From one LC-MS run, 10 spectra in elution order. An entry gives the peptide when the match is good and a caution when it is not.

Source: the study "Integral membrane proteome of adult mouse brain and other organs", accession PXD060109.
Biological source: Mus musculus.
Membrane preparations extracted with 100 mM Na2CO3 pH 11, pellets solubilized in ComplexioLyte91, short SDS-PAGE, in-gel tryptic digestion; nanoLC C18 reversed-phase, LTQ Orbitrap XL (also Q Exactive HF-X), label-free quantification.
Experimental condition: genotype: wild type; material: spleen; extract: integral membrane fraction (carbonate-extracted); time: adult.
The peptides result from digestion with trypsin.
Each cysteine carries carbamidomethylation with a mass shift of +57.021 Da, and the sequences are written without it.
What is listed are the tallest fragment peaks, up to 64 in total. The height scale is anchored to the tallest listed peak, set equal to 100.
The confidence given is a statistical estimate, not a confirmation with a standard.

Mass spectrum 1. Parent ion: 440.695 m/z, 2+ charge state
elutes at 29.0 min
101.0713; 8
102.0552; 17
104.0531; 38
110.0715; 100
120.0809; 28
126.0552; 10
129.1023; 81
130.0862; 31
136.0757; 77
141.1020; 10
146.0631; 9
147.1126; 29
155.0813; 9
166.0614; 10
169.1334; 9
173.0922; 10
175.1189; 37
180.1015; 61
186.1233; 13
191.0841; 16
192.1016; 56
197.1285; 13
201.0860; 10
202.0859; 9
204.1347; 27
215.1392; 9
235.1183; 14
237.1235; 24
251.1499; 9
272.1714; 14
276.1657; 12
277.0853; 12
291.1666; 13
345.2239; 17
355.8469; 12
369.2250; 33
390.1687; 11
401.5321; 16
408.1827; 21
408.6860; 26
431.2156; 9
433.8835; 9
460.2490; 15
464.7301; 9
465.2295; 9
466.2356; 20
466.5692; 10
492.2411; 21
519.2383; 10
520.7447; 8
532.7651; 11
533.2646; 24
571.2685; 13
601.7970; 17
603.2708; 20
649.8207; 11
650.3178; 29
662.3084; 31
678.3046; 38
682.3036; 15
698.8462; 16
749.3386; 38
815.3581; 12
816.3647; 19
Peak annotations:
- 175.1189: y1 +R
- 345.2239: y3 +GI
- 460.2490: y4 +D
- 662.3084: y6 +SD
- 749.3386: y7 +S
- 191.0841: a2
- 104.0531: imm(M)
Possible identities: {"MSSDDGIR": 0.90}
Elemental formula: C33H57N11O15S
Calculated monoisotopic mass: 879.3756 Da
Intensity explained: 14%
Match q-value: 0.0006
Neutral mass: 879.375 Da
Order not fixed by the main ion series: S3-D4, G6-I7

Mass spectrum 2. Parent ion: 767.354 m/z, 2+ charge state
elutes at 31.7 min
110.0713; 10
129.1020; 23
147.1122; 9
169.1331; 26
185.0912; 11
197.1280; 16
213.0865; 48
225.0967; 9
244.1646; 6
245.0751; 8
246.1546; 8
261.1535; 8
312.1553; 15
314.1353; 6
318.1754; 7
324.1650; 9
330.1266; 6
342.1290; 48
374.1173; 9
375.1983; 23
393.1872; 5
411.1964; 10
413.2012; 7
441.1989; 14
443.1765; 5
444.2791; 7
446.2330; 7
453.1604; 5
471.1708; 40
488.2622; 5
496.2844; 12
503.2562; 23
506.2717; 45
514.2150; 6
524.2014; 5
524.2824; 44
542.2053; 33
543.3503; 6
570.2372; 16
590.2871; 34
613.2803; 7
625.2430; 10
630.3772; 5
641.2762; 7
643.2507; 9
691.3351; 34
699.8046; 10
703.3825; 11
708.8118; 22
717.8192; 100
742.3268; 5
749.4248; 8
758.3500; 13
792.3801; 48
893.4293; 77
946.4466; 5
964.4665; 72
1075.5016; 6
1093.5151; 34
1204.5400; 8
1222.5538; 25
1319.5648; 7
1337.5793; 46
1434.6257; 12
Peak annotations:
- 147.1122: y1 +K
- 261.1535: y2 +N
- 318.1754: y3 +G
- 375.1983: y4 +G
- 446.2330: y5 +A
- 503.2562: y6 +G
- 590.2871: y7 +S
- 691.3351: y8 +T
- 792.3801: y9 +T
- 893.4293: y10 +T
- 964.4665: y11 +A
- 1093.5151: y12 +E
- 1222.5538: y13 +E
- 1337.5793: y14 +D
- 1434.6257: y15 +P
- 717.8192: y15++
- 197.1280: b2 +VP
- 312.1553: b3 +D
- 441.1989: b4 +E
- 570.2372: b5 +E
- 641.2762: b6 +A
- 742.3268: b7 +T
- 129.1020: y1-H2O
- 946.4466: y11-H2O
- 1075.5016: y12-H2O
- 1204.5400: y13-H2O
- 1319.5648: y14-H2O
- 708.8118: y15-H2O++
- 169.1331: a2
- 413.2012: a4
- 613.2803: a6
- 758.3500: prec-H2O++
- 185.0912: internal PD-CO
- 213.0865: internal PD
- 245.0751: internal DE
- 330.1266: internal EEA
- 342.1290: internal PDE
- 374.1173: internal DEE
- 471.1708: internal PDEE
- 542.2053: internal PDEEA
- 643.2507: internal PDEEAT
Possible identities: {"VPDEEATTTSGAGGNK": 0.99}
Elemental formula: C61H100N18O28
Calculated monoisotopic mass: 1532.6954 Da
Intensity explained: 80%
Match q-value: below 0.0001
Neutral mass: 1532.693 Da
Order not fixed by the main ion series: none

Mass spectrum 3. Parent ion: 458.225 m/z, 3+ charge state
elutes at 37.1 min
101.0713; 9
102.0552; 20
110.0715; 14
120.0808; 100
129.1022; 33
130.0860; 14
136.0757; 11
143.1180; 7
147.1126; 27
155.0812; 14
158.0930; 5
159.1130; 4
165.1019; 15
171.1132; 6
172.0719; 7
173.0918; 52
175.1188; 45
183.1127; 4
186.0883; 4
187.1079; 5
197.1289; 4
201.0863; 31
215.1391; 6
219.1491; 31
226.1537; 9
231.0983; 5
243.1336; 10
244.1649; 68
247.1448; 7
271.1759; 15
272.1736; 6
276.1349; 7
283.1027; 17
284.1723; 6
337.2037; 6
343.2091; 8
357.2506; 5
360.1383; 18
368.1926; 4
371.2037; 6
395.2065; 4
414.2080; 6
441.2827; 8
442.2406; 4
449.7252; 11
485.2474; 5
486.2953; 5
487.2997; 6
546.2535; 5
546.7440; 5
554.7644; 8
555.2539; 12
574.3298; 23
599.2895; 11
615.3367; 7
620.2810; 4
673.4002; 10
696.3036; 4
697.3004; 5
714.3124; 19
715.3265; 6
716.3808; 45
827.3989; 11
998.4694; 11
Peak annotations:
- 147.1126: y1 +K
- 284.1723: y2 +H
- 371.2037: y3 +S
- 485.2474: y4 +N
- 599.2895: y5 +N
- 714.3124: y6 +D
- 827.3989: y7 +L
- 414.2080: y7++
- 998.4694: y9 +GN
- 247.1448: b2 +VF
- 129.1022: y1-H2O
- 130.0860: y1-NH3
- 696.3036: y6-H2O
- 697.3004: y6-NH3
- 554.7644: y10-H2O++
- 555.2539: y10-NH3++
- 219.1491: a2
- 101.0713: imm(Q)
- 110.0715: imm(H)
- 120.0808: imm(F)
Possible identities: {"VFQGNLDNNSHK": 0.99}
Elemental formula: C58H89N19O20
Calculated monoisotopic mass: 1371.6531 Da
Intensity explained: 37%
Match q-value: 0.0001
Neutral mass: 1371.653 Da
Order not fixed by the main ion series: V1-F2, G4-N5
Probably co-isolated: AETEEIPK [z=2] - b2 201.0863, y2 244.1649, y3 357.2506, y4 486.2953, y5 615.3367, y6 716.3808

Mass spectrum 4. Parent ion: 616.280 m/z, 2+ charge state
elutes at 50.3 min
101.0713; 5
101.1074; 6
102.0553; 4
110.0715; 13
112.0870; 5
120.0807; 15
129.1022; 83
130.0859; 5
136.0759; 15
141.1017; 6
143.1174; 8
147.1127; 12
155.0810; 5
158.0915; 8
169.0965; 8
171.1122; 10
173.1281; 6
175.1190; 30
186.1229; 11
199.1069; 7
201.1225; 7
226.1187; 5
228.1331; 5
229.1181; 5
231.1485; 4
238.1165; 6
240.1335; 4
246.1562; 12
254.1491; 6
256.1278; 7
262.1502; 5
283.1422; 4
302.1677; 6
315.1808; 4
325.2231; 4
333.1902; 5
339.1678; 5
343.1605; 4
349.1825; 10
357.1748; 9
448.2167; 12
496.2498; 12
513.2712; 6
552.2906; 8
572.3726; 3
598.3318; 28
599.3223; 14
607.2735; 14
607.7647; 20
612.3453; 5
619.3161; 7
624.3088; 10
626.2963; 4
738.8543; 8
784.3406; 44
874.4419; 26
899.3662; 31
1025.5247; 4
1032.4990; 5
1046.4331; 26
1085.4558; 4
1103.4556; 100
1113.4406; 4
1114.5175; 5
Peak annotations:
- 175.1190: y1 +R
- 262.1502: y2 +S
- 349.1825: y3 +S
- 496.2498: y4 +F
- 624.3088: y5 +Q
- 784.3406: y6 +C
- 899.3662: y7 +D
- 1046.4331: y8 +F
- 1103.4556: y9 +G
- 186.1229: b2 +KG
- 333.1902: b3 +F
- 448.2167: b4 +D
- 158.0915: y1-NH3
- 169.0965: b2-NH3
- 315.1808: b3-H2O
- 101.1074: a1
- 607.2735: prec-H2O++
- 607.7647: prec-NH3++
- 101.0713: imm(Q)
- 112.0870: imm(R-NH3)
- 120.0807: imm(F)
Possible identities: {"KGFDCQFSSR": 0.99}
Elemental formula: C52H78N16O17S
Calculated monoisotopic mass: 1230.5452 Da
Intensity explained: 49%
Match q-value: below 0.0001
Neutral mass: 1230.545 Da
Order not fixed by the main ion series: none

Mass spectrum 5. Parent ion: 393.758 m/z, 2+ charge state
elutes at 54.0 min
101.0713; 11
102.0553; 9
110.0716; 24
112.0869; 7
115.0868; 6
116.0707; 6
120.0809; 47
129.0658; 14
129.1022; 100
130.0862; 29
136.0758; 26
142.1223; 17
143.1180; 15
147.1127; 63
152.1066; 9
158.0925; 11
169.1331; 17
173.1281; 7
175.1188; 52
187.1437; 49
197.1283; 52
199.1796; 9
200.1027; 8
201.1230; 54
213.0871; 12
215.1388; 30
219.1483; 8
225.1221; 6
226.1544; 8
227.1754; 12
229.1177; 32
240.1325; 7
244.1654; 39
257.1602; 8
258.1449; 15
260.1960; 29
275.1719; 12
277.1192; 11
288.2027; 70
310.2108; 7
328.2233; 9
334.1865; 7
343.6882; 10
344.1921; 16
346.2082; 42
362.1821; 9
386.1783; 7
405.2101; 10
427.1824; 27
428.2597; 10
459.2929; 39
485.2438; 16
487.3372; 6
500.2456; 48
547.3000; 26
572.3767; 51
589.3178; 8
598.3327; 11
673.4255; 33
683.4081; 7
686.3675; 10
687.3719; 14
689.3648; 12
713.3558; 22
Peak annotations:
- 147.1127: y1 +K
- 275.1719: y2 +Q
- 346.2082: y3 +A
- 459.2929: y4 +I
- 572.3767: y5 +I
- 673.4255: y6 +T
- 215.1388: b2 +LT
- 328.2233: b3 +I
- 129.1022: y1-H2O
- 130.0862: y1-NH3
- 257.1602: y2-H2O
- 258.1449: y2-NH3
- 197.1283: b2-H2O
- 310.2108: b3-H2O
- 187.1437: a2
- 101.0713: imm(Q)
Possible identities: {"LTIIAQK": 0.99}
Elemental formula: C36H67N9O10
Calculated monoisotopic mass: 785.5011 Da
Intensity explained: 39%
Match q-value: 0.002
Neutral mass: 785.501 Da
Order not fixed by the main ion series: none

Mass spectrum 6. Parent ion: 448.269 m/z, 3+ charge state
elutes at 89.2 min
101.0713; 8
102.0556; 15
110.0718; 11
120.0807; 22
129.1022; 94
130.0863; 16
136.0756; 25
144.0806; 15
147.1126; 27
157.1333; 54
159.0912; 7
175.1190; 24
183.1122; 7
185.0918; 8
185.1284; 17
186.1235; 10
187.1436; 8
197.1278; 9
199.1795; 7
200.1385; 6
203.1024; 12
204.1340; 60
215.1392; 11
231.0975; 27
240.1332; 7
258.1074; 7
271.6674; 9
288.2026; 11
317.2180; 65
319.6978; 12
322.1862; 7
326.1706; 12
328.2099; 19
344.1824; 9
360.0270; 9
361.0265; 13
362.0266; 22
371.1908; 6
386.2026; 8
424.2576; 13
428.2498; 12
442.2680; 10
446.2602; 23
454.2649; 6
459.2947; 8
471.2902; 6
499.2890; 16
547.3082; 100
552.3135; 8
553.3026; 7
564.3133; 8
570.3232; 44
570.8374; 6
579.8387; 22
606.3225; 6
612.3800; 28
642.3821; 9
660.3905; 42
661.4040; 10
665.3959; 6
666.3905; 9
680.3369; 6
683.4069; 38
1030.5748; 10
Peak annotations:
- 147.1126: y1 +K
- 204.1340: y2 +G
- 317.2180: y3 +L
- 446.2602: y4 +E
- 547.3082: y5 +T
- 660.3905: y6 +L
- 1030.5748: y9 +EQL
- 579.8387: y10++ +K
- 185.1284: b2 +AL
- 442.2680: b4 +KE
- 570.3232: b5 +Q
- 683.4069: b6 +L
- 129.1022: y1-H2O
- 130.0863: y1-NH3
- 186.1235: y2-H2O
- 428.2498: y4-H2O
- 642.3821: y6-H2O
- 322.1862: y6-NH3++
- 570.8374: y10-H2O++
- 424.2576: b4-H2O
- 552.3135: b5-H2O
- 553.3026: b5-NH3
- 665.3959: b6-H2O
- 157.1333: a2
- 187.1436: internal LT-CO
- 197.1278: internal LT-H2O
- 203.1024: internal TE-CO
- 215.1392: internal LT
- 231.0975: internal TE
- 258.1074: internal EQ
- 326.1706: internal LTE-H2O
- 344.1824: internal LTE
- 371.1908: internal EQL
- 386.2026: internal KEQ
- 499.2890: internal LKEQ
- 101.0713: imm(Q)
- 102.0556: imm(E)
Possible identities: {"ALKEQLLTELGK": 0.99}
Elemental formula: C60H107N15O19
Calculated monoisotopic mass: 1341.7868 Da
Intensity explained: 73%
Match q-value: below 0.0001
Neutral mass: 1341.785 Da
Order not fixed by the main ion series: A1-L2

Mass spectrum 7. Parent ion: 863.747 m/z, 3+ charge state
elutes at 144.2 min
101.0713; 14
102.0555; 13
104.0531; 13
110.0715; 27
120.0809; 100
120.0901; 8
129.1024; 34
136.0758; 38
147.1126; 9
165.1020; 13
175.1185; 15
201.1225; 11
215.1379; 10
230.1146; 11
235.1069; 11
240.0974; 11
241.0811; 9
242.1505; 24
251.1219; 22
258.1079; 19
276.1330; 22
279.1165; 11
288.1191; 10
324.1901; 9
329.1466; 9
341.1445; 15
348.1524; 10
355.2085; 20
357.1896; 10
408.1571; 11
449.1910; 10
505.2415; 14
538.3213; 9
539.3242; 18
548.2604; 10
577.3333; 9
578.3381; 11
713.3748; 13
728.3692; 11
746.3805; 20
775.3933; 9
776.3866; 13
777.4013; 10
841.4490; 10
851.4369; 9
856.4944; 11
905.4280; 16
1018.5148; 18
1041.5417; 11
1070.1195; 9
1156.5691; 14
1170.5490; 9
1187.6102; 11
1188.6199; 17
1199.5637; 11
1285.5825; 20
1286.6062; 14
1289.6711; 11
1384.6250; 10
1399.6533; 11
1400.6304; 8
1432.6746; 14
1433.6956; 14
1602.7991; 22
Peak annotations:
- 175.1185: y1 +R
- 1199.5637: y10
- 1399.6533: y12 +EA
- 279.1165: b2 +MF
- 408.1571: b3 +E
- 251.1219: a2
- 242.1505: internal AIG
- 348.1524: internal FEA
- 357.1896: internal IGW
- 102.0555: imm(E)
- 104.0531: imm(M)
- 110.0715: imm(H)
- 120.0809: imm(F)
Possible identities: {"MFEAIGWILEEATEEETALHNR": 0.60}
Neutral mass: 2588.219 Da

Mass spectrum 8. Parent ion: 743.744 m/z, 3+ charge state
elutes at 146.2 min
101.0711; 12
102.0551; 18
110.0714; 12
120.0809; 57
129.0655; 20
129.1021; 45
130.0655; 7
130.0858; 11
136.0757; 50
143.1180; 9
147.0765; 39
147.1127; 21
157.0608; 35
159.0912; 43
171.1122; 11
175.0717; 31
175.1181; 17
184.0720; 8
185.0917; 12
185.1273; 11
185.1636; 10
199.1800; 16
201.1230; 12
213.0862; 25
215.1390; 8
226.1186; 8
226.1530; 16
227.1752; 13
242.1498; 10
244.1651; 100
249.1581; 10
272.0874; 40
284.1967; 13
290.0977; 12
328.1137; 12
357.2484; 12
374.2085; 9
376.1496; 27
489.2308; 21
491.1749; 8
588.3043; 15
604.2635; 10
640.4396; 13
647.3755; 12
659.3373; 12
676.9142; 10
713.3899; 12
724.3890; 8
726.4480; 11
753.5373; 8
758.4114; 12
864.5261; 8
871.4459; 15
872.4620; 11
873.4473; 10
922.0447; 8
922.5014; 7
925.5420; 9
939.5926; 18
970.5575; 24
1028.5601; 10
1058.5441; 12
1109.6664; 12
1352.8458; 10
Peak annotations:
- 147.1127: y1 +K
- 244.1651: y2 +P
- 357.2484: y3 +L
- 640.4396: y6 +AVL
- 753.5373: y7 +L
- 939.5926: y8 +W
- 1352.8458: y12
- 676.9142: y12++
- 726.4480: y13++ +V
- 864.5261: y15++ +YL
- 922.0447: y16++ +D
- 970.5575: y17++ +P
- 647.3755: y17+++
- 175.0717: b2 +SS
- 290.0977: b3 +D
- 129.1021: y1-H2O
- 130.0858: y1-NH3
- 226.1530: y2-H2O
- 157.0608: b2-H2O
- 272.0874: b3-H2O
- 871.4459: b16-H2O++
- 147.0765: a2
- 143.1180: internal VA-CO
- 171.1122: internal VA
- 185.0917: internal DP-CO
- 185.1273: internal LA
- 199.1800: internal LL-CO
- 213.0862: internal DP
- 227.1752: internal LL
- 284.1967: internal LVA
- 328.1137: internal DPD
- 376.1496: internal PDY
- 489.2308: internal PDYL
- 491.1749: internal DPDY
- 588.3043: internal PDYLV
- 659.3373: internal PDYLVA
- 136.0757: imm(Y)
- 159.0912: imm(W)
Possible identities: {"SSDPDYLVAVDKWLAVLLPK": 0.99}
Elemental formula: C105H165N23O30
Calculated monoisotopic mass: 2228.2093 Da
Intensity explained: 71%
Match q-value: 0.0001
Neutral mass: 2228.210 Da
Order not fixed by the main ion series: Y6-L7, A9-K12, A15-L17

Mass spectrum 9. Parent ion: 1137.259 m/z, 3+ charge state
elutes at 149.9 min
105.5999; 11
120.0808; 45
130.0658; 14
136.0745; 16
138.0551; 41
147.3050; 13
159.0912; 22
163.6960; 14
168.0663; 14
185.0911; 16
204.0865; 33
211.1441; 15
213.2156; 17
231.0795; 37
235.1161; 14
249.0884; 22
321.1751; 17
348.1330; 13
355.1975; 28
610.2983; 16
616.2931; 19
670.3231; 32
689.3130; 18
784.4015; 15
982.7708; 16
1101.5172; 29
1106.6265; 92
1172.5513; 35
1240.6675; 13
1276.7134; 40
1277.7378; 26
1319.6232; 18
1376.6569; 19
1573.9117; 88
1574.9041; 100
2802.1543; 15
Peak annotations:
- 321.1751: y3 +SSK
- 670.3231: y5 +WY
- 1106.6265: y9
- 1276.7134: y11 +GI
- 1573.9117: y14 +PSI
- 235.1161: b4++
- 616.2931: b5 +F
- 1101.5172: b9
- 1172.5513: b10 +A
- 1319.6232: b11 +F
- 1376.6569: b12 +G
- 185.0911: internal SP
- 211.1441: internal LP
- 231.0795: internal M(ox)T-H2O
- 249.0884: internal M(ox)T
- 355.1975: internal PSIG
- 610.2983: internal PHFLD
- 120.0808: imm(F)
- 136.0745: imm(Y)
- 159.0912: imm(W)
- 1574.9041: y14 M+1
Possible identities: {"FSPHFLDWAAFGVM(ox)TLPSIGIPLLLWYSSK": 0.90}
Elemental formula: C167H241N35O40S
Calculated monoisotopic mass: 3408.7621 Da
Intensity explained: 73%
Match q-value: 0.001
Neutral mass: 3408.755 Da
Order not fixed by the main ion series: F1-H4, L6-A9, V13-L16, P17-I19, G20-I21, P22-L25, W26-Y27, S28-K30

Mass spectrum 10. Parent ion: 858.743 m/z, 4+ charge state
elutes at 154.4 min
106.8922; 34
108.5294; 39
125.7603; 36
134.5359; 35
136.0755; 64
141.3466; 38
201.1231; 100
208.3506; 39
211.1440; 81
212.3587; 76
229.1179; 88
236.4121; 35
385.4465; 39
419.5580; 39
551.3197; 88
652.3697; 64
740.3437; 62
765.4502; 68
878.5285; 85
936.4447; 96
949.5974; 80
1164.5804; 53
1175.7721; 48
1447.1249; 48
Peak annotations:
- 551.3197: y5
- 652.3697: y6 +T
- 765.4502: y7 +I
- 878.5285: y8 +L
- 229.1179: b2 +VE
- 1164.5804: b10
- 201.1231: a2
- 211.1440: internal PL
- 136.0755: imm(Y)
Possible identities: {"VEPYEVHNPVPLIVGSSIGGLVLLALITAGLYK": 0.60}
Neutral mass: 3430.943 Da